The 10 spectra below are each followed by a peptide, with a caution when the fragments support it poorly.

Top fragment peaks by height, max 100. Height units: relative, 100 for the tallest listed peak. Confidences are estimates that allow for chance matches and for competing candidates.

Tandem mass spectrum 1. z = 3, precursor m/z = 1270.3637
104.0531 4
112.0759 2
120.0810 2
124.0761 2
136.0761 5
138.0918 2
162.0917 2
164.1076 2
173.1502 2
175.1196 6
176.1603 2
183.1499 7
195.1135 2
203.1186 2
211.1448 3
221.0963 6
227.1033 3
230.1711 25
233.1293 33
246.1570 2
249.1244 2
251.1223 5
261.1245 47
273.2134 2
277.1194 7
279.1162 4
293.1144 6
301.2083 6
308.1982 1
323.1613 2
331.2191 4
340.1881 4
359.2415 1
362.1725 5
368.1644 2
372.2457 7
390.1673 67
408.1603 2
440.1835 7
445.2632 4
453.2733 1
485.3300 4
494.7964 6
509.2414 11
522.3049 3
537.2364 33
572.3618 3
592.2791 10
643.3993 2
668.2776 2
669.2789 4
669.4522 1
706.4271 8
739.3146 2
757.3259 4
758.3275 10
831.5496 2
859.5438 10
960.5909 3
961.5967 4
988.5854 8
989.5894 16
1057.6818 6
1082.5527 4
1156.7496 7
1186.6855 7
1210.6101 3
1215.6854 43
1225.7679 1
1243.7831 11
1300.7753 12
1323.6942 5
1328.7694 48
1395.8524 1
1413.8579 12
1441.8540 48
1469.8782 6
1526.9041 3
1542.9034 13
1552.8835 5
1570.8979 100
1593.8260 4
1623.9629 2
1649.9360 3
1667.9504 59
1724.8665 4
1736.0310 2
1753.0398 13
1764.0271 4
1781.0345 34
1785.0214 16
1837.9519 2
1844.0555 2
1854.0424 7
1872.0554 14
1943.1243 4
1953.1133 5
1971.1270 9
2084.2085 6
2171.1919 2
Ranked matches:
- [+229.1629]-AALSAGK[+229.1629]VSPETVDSVIMGNVLQSSSDAIYLAR as its M+1 isotope - 0.99
Calculated monoisotopic mass: 3807.0494 Da
Measured neutral mass: 3808.069 Da (M+1 peak)
Peaks accounted for: 104.0531: immonium M; 136.0761: immonium Y; 175.1196: y1+; 230.1711: intact tag; 246.1570: y2+; 273.2134: a1+; 301.2083: b1+; 359.2415: y3+; 372.2457: b2+; 485.3300: b3+; 522.3049: y4+; 572.3618: b4+; 643.3993: b5+; 706.4271: y6+; 1057.6818: b7+; 1082.5527: y10+; 1156.7496: b8+; 1210.6101: y11+; 1225.7679: b9-H2O+; 1243.7831: b9+; 1323.6942: y12+; 1469.8782: b11+; 1593.8260: y15+; 1724.8665: y16+; 1785.0214: b14+; 1837.9519: y17+; 1844.0555: a15+; 1854.0424: b15-H2O+; 1872.0554: b15+; 1943.1243: a16+; 1953.1133: b16-H2O+; 1971.1270: b16+; 2084.2085: b17+

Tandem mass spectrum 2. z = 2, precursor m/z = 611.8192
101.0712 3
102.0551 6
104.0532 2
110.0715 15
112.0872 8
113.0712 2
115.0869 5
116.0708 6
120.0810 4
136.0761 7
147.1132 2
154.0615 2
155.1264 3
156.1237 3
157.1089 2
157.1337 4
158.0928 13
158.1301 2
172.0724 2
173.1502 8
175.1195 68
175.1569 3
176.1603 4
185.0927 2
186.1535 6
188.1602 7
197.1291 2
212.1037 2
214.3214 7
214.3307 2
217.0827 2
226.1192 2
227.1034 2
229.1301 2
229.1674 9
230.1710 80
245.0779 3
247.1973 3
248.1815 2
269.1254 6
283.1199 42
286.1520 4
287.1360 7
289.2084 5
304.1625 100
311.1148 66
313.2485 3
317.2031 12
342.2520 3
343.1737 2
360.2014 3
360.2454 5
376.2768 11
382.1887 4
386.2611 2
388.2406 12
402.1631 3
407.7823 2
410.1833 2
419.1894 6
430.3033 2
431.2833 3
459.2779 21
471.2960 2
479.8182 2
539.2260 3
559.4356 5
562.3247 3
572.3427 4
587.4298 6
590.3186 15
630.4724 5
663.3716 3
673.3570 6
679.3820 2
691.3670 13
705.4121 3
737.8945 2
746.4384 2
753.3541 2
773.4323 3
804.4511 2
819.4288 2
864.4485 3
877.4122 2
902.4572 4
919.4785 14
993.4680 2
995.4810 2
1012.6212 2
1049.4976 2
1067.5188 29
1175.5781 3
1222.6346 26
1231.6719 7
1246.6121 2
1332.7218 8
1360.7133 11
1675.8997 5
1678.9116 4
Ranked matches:
- [+229.1629]-SAAMTLN[+0.9840]ER - 0.99
Calculated monoisotopic mass: 1221.6226 Da
Measured neutral mass: 1221.624 Da
Peaks accounted for: 102.0551: immonium E; 104.0532: immonium M; 112.0872: immonium R-NH3; 157.1089: y1-H2O+; 158.0928: y1-NH3+; 175.1195: y1+; 230.1710: intact tag; 286.1520: y2-H2O+; 287.1360: y2-NH3+; 289.2084: a1+; 304.1625: y2+; 317.2031: b1+; 360.2454: a2+; 388.2406: b2+; 402.1631: y3-NH3+; 419.1894: y3+; 431.2833: a3+; 459.2779: b3+; 562.3247: a4+; 590.3186: b4+; 663.3716: a5+; 673.3570: b5-H2O+; 691.3670: b5+; 804.4511: b6+; 902.4572: b7-NH3+; 919.4785: b7+; 1222.6346: precursor+

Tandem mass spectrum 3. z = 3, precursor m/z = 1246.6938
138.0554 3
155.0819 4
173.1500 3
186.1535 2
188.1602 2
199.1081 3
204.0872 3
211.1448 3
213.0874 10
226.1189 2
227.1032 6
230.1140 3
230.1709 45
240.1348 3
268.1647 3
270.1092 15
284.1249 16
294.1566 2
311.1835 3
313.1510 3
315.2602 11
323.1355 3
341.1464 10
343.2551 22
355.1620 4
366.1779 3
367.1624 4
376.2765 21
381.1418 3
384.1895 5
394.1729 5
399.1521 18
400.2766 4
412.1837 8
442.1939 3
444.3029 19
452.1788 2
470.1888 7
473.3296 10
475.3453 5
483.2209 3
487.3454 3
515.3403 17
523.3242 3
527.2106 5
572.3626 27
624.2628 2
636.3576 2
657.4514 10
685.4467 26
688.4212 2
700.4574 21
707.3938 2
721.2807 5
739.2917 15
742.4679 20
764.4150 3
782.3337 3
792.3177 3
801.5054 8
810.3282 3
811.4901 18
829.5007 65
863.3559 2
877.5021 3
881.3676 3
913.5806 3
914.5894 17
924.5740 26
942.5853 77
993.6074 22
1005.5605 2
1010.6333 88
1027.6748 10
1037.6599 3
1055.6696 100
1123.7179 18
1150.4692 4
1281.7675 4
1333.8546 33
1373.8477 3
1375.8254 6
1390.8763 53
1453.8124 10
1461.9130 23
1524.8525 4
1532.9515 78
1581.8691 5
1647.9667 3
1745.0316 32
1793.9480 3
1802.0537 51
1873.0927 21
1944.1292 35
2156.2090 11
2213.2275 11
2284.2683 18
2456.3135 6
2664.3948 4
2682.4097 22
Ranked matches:
- [+229.1629]-LTAGLGSLIPEGDAGPDAAGPDAAGPLLPGRPQVK[+229.1629] as its M+1 isotope - 0.99
Calculated monoisotopic mass: 3736.0565 Da
Measured neutral mass: 3737.060 Da (M+1 peak)
Peaks accounted for: 155.0819: internal GP; 199.1081: internal PE-CO; 211.1448: internal IP; 213.0874: internal PD; 226.1189: internal PQ; 227.1032: internal PE; 230.1140: internal TAG; 230.1709: intact tag; 268.1647: internal GPL; 270.1092: internal GPD; 284.1249: internal PEG; 311.1835: internal PGR; 315.2602: a1+; 341.1464: internal DAGP; 343.2551: b1+; 355.1620: internal PDAA; 376.2765: y1+; 399.1521: internal PEGD; 412.1837: internal PDAAG; 444.3029: b2+; 470.1888: internal PEGDA; 475.3453: y2+; 487.3454: a3+; 515.3403: b3+; 527.2106: internal PEGDAG; 572.3626: b4+; 657.4514: a5+; 685.4467: b5+; 700.4574: y4+; 742.4679: b6+; 801.5054: a7+; 811.4901: b7-H2O+; 829.5007: b7+; 913.5806: y6+; 914.5894: a8+; 924.5740: b8-H2O+; 942.5853: b8+; 993.6074: y7-NH3+; 1010.6333: y7+; 1027.6748: a9+; 1037.6599: b9-H2O+; 1055.6696: b9+; 1123.7179: y8+; 1281.7675: b11+; 1333.8546: y10+; 1373.8477: y11-NH3+; 1390.8763: y11+; 1453.8124: b13+; 1461.9130: y12+; 1524.8525: b14+; 1532.9515: y13+; 1581.8691: b15+; 1647.9667: y14+; 1745.0316: y15+; 1793.9480: b17+; 1802.0537: y16+; 1873.0927: y17+; 1944.1292: y18+; 2156.2090: y20+; 2213.2275: y21+; 2284.2683: y22+; 2456.3135: y24+; 2664.3948: y26-H2O+; 2682.4097: y26+

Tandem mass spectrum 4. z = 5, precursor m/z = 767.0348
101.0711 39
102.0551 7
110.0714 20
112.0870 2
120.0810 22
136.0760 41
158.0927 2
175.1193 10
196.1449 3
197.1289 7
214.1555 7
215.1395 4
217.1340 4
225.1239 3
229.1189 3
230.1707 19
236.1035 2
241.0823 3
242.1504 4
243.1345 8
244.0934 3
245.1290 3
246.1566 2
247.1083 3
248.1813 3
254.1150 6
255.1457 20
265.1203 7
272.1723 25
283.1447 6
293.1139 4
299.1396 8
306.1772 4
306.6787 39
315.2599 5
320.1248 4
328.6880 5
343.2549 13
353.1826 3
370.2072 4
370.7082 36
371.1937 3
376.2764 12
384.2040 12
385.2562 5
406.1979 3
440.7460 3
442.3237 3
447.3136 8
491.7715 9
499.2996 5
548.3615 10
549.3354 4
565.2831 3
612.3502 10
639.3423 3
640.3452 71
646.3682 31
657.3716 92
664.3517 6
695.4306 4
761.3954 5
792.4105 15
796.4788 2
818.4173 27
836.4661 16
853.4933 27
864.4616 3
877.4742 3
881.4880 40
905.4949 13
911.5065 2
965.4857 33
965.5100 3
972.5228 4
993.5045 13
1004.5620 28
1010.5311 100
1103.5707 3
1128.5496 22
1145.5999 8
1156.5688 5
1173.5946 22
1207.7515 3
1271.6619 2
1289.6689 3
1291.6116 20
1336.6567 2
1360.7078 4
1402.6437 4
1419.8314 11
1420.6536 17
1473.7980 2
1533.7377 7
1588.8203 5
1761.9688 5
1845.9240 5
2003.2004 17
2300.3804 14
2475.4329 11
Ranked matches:
- [+229.1629]-LVQN[+0.9840]GTEPSSLPFLDPNARPLVPEVSIK[+229.1629]TPR - 0.45
Measured neutral mass: 3830.138 Da
Peaks accounted for: 101.0711: immonium Q; 102.0551: immonium E; 112.0870: immonium R-NH3; 120.0810: immonium F; 158.0927: y1-NH3+; 175.1193: y1+; 230.1707: intact tag; 255.1457: y2-NH3+; 272.1723: y2+; 315.2599: a1+; 343.2549: b1+; 442.3237: b2+; 972.5228: b7+; 2003.2004: y16+; 2475.4329: y20+

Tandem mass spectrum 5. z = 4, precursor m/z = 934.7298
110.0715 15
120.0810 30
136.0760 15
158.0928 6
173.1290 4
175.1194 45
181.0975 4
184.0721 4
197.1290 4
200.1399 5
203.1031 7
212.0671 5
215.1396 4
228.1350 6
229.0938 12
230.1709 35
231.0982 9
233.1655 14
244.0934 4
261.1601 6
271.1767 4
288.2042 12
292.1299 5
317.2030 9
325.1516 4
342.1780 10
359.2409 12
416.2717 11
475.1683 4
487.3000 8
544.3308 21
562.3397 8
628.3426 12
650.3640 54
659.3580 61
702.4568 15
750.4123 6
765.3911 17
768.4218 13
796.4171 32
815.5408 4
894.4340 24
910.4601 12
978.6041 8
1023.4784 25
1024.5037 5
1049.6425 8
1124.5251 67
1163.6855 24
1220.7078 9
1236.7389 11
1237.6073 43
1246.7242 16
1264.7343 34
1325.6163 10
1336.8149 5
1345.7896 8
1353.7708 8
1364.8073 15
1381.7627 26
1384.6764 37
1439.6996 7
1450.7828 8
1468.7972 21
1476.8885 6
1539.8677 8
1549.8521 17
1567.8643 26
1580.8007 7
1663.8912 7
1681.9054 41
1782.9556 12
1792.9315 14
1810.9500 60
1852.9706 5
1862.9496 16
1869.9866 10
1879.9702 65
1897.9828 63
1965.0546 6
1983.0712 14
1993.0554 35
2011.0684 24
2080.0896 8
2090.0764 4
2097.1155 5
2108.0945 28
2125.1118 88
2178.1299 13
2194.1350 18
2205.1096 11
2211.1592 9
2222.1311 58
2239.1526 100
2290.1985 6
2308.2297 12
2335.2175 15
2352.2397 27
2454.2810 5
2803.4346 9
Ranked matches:
- [+229.1629]-SVQN[+0.9840]HNNK[+229.1629]SVNESLNNLFITEEDYQALR - 0.99
Calculated monoisotopic mass: 3734.8906 Da
Measured neutral mass: 3734.890 Da
Peaks accounted for: 110.0715: immonium H; 120.0810: immonium F; 136.0760: immonium Y; 158.0928: y1-NH3+; 175.1194: y1+; 197.1290: internal IT-H2O; 200.1399: internal VQ-CO; 203.1031: internal TE-CO; 215.1396: internal IT; 228.1350: internal VQ; 229.0938: internal NN; 230.1709: intact tag; 231.0982: internal TE; 233.1655: internal LF-CO; 244.0934: internal QN[+0.9840]; 261.1601: internal LF; 271.1767: y2-NH3+; 288.2042: y2+; 292.1299: internal YQ; 317.2030: b1+; 342.1780: internal LNN; 359.2409: y3+; 416.2717: b2+; 475.1683: internal TEED; 487.3000: y4+; 544.3308: b3+; 650.3640: y5+; 659.3580: b4+; 765.3911: y6+; 768.4218: a5+; 796.4171: b5+; 894.4340: y7+; 910.4601: b6+; 1023.4784: y8+; 1024.5037: b7+; 1124.5251: y9+; 1237.6073: y10+; 1353.7708: a8+; 1381.7627: b8+; 1384.6764: y11+; 1450.7828: b9-H2O+; 1468.7972: b9+; 1539.8677: a10+; 1549.8521: b10-H2O+; 1567.8643: b10+; 1663.8912: b11-H2O+; 1681.9054: b11+; 1782.9556: a12+; 1792.9315: b12-H2O+; 1810.9500: b12+; 1869.9866: a13+; 1879.9702: b13-H2O+; 1897.9828: b13+; 1983.0712: a14+; 1993.0554: b14-H2O+; 2011.0684: b14+; 2097.1155: a15+; 2108.0945: b15-NH3+; 2125.1118: b15+; 2211.1592: a16+; 2222.1311: b16-NH3+; 2239.1526: b16+; 2335.2175: b17-NH3+; 2352.2397: b17+

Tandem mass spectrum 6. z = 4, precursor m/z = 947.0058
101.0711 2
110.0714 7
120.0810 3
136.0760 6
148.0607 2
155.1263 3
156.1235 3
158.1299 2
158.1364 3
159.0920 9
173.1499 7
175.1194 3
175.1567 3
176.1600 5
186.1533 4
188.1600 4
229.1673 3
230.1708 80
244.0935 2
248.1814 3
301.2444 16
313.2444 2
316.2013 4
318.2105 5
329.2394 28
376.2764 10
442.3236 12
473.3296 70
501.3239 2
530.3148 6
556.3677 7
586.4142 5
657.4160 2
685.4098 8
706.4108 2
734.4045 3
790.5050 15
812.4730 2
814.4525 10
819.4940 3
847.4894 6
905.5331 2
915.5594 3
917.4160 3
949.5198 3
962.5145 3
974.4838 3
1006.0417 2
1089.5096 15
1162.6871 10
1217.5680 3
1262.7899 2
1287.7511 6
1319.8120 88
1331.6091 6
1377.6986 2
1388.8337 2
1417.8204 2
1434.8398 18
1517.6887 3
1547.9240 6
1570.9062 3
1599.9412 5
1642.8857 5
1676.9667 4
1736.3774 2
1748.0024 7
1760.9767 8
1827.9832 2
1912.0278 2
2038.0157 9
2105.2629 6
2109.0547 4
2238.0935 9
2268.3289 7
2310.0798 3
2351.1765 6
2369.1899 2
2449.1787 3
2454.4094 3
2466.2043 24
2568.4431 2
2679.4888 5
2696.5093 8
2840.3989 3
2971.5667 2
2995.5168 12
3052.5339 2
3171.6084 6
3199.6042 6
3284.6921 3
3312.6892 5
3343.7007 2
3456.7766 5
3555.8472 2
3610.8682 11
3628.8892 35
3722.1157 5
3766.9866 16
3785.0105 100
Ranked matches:
- [+229.1629]-VLNEEC[+57.0215]DQNWYK[+229.1629]AELN[+0.9840]GK[+229.1629]DGFIPK[+229.1629] - 0.99
Calculated monoisotopic mass: 3783.9953 Da
Measured neutral mass: 3783.994 Da
Peaks accounted for: 101.0711: immonium Q; 120.0810: immonium F; 136.0760: immonium Y; 159.0920: immonium W; 230.1708: intact tag; 244.0935: internal NE; 301.2444: a1+; 329.2394: b1+; 376.2764: y1+; 442.3236: b2+; 473.3296: y2+; 530.3148: internal N[+0.9840]GK[+229.1629]; 556.3677: b3+; 586.4142: y3+; 657.4160: a4+; 685.4098: b4+; 790.5050: y5+; 814.4525: b5+; 905.5331: y6+; 974.4838: b6+; 1089.5096: b7+; 1217.5680: b8+; 1262.7899: y7+; 1319.8120: y8+; 1331.6091: b9+; 1417.8204: y9-NH3+; 1434.8398: y9+; 1517.6887: b10+; 1547.9240: y10+; 1676.9667: y11+; 1748.0024: y12+; 2038.0157: b12+; 2105.2629: y13+; 2109.0547: b13+; 2238.0935: b14+; 2268.3289: y14+; 2351.1765: b15+; 2449.1787: b16-NH3+; 2454.4094: y15+; 2466.2043: b16+; 2568.4431: y16+; 2679.4888: y17-NH3+; 2696.5093: y17+; 2971.5667: y19+; 2995.5168: b19+; 3052.5339: b20+; 3171.6084: a21+; 3199.6042: b21+; 3284.6921: a22+; 3312.6892: b22+; 3343.7007: y22+; 3456.7766: y23+; 3785.0105: precursor+

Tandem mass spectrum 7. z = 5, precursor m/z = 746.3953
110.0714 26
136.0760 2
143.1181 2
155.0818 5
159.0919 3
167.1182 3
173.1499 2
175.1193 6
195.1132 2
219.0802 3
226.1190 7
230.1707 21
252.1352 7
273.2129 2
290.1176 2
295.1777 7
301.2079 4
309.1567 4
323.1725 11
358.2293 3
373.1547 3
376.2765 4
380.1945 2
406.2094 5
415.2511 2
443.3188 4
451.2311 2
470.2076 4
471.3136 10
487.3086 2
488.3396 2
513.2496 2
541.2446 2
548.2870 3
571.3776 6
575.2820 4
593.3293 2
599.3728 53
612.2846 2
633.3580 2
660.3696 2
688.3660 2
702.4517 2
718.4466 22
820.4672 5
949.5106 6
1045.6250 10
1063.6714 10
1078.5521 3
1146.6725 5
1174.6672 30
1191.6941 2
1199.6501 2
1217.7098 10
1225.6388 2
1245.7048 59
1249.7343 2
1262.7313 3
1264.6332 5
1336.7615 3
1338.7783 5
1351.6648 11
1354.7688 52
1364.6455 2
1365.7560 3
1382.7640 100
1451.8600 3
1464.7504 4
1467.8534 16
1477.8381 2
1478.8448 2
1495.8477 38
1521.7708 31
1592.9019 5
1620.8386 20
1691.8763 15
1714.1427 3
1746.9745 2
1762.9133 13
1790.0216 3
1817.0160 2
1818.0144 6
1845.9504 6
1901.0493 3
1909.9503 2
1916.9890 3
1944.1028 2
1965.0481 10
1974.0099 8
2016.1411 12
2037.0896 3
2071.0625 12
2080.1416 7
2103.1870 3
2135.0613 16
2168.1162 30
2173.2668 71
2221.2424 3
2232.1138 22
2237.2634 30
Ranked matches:
- [+229.1629]-GQC[+57.0215]IK[+229.1629]EAHLPPGAM[+15.9949]AAVGLSWEEC[+57.0215]K[+229.1629]QR as its M+1 isotope - 0.98
Calculated monoisotopic mass: 3725.9413 Da
Measured neutral mass: 3726.940 Da (M+1 peak)
Peaks accounted for: 110.0714: immonium H; 155.0818: internal PG; 159.0919: immonium W; 167.1182: internal PP-CO; 175.1193: y1+; 195.1132: internal PP; 219.0802: internal AM[+15.9949]; 226.1190: internal PGA; 230.1707: intact tag; 252.1352: internal PPG; 290.1176: internal AM[+15.9949]A; 323.1725: internal PPGA; 373.1547: internal PGAM[+15.9949]; 415.2511: b2+; 451.2311: y8+++; 470.2076: internal PPGAM[+15.9949]; 487.3086: internal K[+229.1629]E; 541.2446: internal PPGAM[+15.9949]A; 575.2820: b3+; 660.3696: a4+; 688.3660: b4+; 820.4672: y4+; 949.5106: y5+; 1045.6250: b5+; 1078.5521: y6+; 1146.6725: a6+; 1174.6672: b6+; 1217.7098: a7+; 1245.7048: b7+; 1264.6332: y7+; 1351.6648: y8+; 1354.7688: a8+; 1382.7640: b8+; 1464.7504: y9+; 1467.8534: a9+; 1477.8381: b9-H2O+; 1478.8448: b9-H2O+ isotope; 1495.8477: b9+; 1521.7708: y10+; 1592.9019: b10+; 1620.8386: y11+; 1691.8763: y12+; 1746.9745: b12+; 1762.9133: y13+; 1790.0216: a13+; 1818.0144: b13+; 1845.9504: y14-CH4SO+; 1901.0493: b14-CH4SO+; 1909.9503: y14+; 1916.9890: y15-CH4SO+; 1965.0481: b14+; 1974.0099: y16-CH4SO+; 2071.0625: y17-CH4SO+; 2135.0613: y17+; 2168.1162: y18-CH4SO+; 2232.1138: y18+

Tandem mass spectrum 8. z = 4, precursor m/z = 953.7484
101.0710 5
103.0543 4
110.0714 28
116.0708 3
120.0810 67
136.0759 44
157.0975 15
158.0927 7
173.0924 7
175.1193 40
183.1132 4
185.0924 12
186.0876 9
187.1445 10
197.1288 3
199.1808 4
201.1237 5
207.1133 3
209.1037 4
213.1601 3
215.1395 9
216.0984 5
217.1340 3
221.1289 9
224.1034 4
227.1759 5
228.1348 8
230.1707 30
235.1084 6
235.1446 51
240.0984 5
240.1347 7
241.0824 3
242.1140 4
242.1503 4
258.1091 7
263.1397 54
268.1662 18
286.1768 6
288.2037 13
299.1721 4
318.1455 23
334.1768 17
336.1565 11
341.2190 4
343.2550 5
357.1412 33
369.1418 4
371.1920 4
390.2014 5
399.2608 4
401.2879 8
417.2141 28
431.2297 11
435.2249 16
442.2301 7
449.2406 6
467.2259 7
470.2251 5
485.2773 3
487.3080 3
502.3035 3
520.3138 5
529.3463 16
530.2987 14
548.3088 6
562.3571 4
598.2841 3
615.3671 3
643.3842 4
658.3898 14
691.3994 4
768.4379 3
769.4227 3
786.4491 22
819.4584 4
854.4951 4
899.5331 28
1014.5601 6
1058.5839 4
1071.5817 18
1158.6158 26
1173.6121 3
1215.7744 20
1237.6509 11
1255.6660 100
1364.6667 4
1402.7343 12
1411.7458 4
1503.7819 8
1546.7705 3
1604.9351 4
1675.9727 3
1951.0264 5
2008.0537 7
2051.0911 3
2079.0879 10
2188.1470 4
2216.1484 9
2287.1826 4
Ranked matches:
- VYATILNAGTNTDGFK[+229.1629]EQGVTFPSGDIQEQLIR - 0.99
Calculated monoisotopic mass: 3810.9631 Da
Measured neutral mass: 3810.964 Da
Peaks accounted for: 101.0710: immonium Q; 120.0810: immonium F; 136.0759: immonium Y; 157.0975: internal GV; 158.0927: y1-NH3+; 173.0924: internal AT; 175.1193: y1+; 183.1132: internal VT-H2O; 185.0924: internal PS; 186.0876: internal NA; 187.1445: internal TI-CO; 197.1288: internal TI-H2O; 199.1808: internal IL-CO; 201.1237: internal VT; 207.1133: internal YA-CO; 215.1395: internal TI; 216.0984: internal TN; 224.1034: internal PSG-H2O; 227.1759: internal IL; 228.1348: internal LN; 230.1707: intact tag; 235.1084: internal YA; 235.1446: a2+; 240.0984: internal EQ-H2O; 242.1140: internal PSG; 242.1503: internal IQ; 258.1091: internal EQ; 263.1397: b2+; 268.1662: internal ATI-H2O; 286.1768: internal ATI; 288.2037: y2+; 299.1721: internal LNA; 318.1455: internal YAT-H2O; 334.1768: b3+; 336.1565: internal YAT; 341.2190: internal ILN; 357.1412: internal PSGD; 371.1920: internal IQE; 399.2608: internal ATIL; 401.2879: y3+; 417.2141: b4-H2O+; 435.2249: b4+; 449.2406: internal YATI; 470.2251: internal PSGDI; 487.3080: internal K[+229.1629]E; 520.3138: a5+; 529.3463: y4+; 530.2987: b5-H2O+; 548.3088: b5+; 562.3571: internal GFK[+229.1629]; 598.2841: internal PSGDIQ; 615.3671: internal K[+229.1629]EQ; 643.3842: b6-H2O+; 658.3898: y5+; 691.3994: internal GFK[+229.1629]E; 768.4379: y6-H2O+; 769.4227: y6-NH3+; 786.4491: y6+; 899.5331: y7+; 1014.5601: y8+; 1071.5817: y9+; 1158.6158: y10+; 1237.6509: y11-H2O+; 1255.6660: y11+; 1402.7343: y12+; 1503.7819: y13+

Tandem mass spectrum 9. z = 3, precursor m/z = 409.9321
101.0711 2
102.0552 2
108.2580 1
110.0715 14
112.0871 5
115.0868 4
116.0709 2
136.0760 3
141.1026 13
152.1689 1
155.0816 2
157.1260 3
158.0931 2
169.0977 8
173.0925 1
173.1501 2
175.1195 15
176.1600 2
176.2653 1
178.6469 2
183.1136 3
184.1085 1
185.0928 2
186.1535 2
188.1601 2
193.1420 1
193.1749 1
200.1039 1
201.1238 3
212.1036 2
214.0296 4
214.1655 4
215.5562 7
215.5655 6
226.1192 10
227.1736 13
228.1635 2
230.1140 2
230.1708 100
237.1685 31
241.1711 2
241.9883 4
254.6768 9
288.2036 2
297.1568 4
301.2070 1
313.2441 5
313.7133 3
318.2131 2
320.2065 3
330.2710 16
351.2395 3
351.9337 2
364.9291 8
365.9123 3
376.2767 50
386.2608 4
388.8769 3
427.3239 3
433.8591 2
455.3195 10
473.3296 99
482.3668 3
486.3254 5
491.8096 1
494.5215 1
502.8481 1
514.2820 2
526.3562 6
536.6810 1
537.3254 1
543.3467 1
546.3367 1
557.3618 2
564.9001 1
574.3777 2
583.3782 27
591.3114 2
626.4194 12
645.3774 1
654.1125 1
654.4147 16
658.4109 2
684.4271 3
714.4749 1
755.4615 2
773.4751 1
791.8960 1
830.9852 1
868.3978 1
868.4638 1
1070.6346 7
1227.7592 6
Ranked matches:
- K[+229.1629]PAGATPK[+229.1629] - 0.75
Measured neutral mass: 1226.774 Da
Peaks accounted for: 141.1026: internal PA-CO; 155.0816: internal AT-H2O; 169.0977: internal PA; 173.0925: internal AT; 200.1039: internal AGA; 212.1036: internal GAT-H2O; 226.1192: internal PAG; 228.1635: b2++; 230.1140: internal GAT; 230.1708: intact tag; 237.1685: y2++; 254.6768: b3-H2O++; 297.1568: internal PAGA; 330.2710: a1+; 376.2767: y1+; 427.3239: a2+; 455.3195: b2+; 473.3296: y2+; 526.3562: b3+; 574.3777: y3+; 583.3782: b4+; 626.4194: a5+; 654.4147: b5+; 684.4271: y5-H2O+; 755.4615: b6+; 773.4751: y6+

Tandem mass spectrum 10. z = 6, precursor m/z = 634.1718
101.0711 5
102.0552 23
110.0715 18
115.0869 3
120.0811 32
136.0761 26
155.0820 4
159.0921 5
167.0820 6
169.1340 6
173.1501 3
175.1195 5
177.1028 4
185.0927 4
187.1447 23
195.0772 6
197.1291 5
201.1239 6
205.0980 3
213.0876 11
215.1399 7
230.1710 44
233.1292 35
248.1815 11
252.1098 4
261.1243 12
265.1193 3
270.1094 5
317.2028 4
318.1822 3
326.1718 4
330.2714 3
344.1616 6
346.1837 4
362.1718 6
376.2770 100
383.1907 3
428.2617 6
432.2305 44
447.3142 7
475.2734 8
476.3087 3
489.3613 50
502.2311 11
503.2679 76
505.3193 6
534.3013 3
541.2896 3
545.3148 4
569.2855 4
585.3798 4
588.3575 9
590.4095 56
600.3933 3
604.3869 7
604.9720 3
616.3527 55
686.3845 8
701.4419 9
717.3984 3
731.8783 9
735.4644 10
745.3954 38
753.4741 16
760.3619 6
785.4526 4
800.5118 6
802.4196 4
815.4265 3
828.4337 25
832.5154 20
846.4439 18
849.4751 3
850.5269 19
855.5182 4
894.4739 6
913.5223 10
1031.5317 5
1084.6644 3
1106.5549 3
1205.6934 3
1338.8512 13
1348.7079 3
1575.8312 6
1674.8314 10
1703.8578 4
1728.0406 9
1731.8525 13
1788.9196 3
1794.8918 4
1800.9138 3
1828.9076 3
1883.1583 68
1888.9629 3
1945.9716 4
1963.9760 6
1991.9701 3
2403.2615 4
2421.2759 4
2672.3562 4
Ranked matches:
- [+229.1629]-SDALETLGFLNHYQMK[+229.1629]NPN[+0.9840]GPYPYTLK[+229.1629] - 0.80
Measured neutral mass: 3798.987 Da
Peaks accounted for: 101.0711: immonium Q; 102.0552: immonium E; 110.0715: immonium H; 120.0811: immonium F; 136.0761: immonium Y; 155.0820: internal GP; 177.1028: internal GF-CO; 185.0927: internal PN[+0.9840]-CO; 187.1447: internal TL-CO; 197.1291: internal TL-H2O; 205.0980: internal GF; 213.0876: internal PN[+0.9840]; 215.1399: internal TL; 230.1710: intact tag; 233.1292: internal PY-CO; 252.1098: internal NH; 261.1243: internal PY; 265.1193: internal YT; 270.1094: internal PN[+0.9840]G; 317.2028: b1+; 318.1822: internal LGF; 344.1616: internal PYT-H2O; 362.1718: internal PYT; 376.2770: y1+; 432.2305: b2+; 475.2734: a3+; 489.3613: y2+; 503.2679: b3+; 588.3575: a4+; 590.4095: y3+; 616.3527: b4+; 717.3984: a5+; 735.4644: y4-H2O+; 745.3954: b5+; 753.4741: y4+; 828.4337: b6-H2O+; 832.5154: y5-H2O+; 846.4439: b6+; 850.5269: y5+; 1703.8578: b26-H2O++; 1800.9138: b14-H2O+; 2403.2615: b17-H2O+; 2421.2759: b17+; 2672.3562: b20-H2O+

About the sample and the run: Species sampled: Homo sapiens. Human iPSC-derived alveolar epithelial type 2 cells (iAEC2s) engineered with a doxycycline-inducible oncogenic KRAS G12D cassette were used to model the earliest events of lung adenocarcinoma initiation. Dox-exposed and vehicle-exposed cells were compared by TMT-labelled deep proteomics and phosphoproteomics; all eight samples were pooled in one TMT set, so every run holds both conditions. Enzyme: trypsin. The measurements were made on Q Exactive HF-X. Multiply charged fragments may be listed at their singly charged m/z, since the data were charge-deconvoluted.